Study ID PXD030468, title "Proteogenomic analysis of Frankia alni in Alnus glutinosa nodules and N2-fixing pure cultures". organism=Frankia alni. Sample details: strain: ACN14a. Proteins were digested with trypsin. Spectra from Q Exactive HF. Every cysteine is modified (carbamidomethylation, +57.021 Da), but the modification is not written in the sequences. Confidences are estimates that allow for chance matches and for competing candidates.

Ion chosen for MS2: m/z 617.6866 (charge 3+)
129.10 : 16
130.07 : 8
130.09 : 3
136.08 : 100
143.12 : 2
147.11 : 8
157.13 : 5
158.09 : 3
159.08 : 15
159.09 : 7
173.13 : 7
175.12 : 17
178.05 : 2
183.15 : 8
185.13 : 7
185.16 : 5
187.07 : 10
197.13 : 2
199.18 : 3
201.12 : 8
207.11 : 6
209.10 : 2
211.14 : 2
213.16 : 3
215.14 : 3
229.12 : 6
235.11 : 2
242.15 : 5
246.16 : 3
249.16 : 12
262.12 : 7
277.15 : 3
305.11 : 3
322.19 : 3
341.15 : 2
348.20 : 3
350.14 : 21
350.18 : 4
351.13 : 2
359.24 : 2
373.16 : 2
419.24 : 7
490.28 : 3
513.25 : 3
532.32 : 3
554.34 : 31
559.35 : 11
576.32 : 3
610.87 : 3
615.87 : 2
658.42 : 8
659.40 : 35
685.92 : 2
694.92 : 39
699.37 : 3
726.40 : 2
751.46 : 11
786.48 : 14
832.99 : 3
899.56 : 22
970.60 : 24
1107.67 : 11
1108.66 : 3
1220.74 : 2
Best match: DAYLAPLHALQVSLLAR, 0.99
Modified residues: none; Mass error: -1.9 ppm; Explained intensity: 81%; Bond coverage: 14 of 16; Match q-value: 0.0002; Protein match: Phosphoenolpyruvate carboxylase (argE, Q0RT35); Residues: 931-947; Taxon: Frankia alni; Observed mass: 1850.038 Da; Order not shown by the fragments: D1-A2, S13-L14
Peak labels:
175.12,y1 +R
246.16,y2 +A
359.24,y3 +L
559.35,y5 +SL
658.42,y6 +V
786.48,y7 +Q
899.56,y8 +L
970.60,y9 +A
1107.67,y10 +H
554.34,y10^2
1220.74,y11 +L
610.87,y11^2
659.40,y12^2 +P
694.92,y13^2 +A
751.46,y14^2 +L
832.99,y15^2 +Y
187.07,b2 +DA
350.14,b3 +Y
158.09,y1-NH3
685.92,y13-H2O^2
159.08,a2
157.13,LA-CO internal
173.13,SL-CO internal
183.15,PL-CO internal
185.13,LA internal
201.12,SL internal
207.11,AY-CO internal
209.10,HA internal
211.14,PL internal
235.11,AY internal
242.15,LQ internal
249.16,YL-CO internal
277.15,YL internal
322.19,LHA internal
419.24,APLH internal
532.32,PLHAL internal
136.08,imm. Y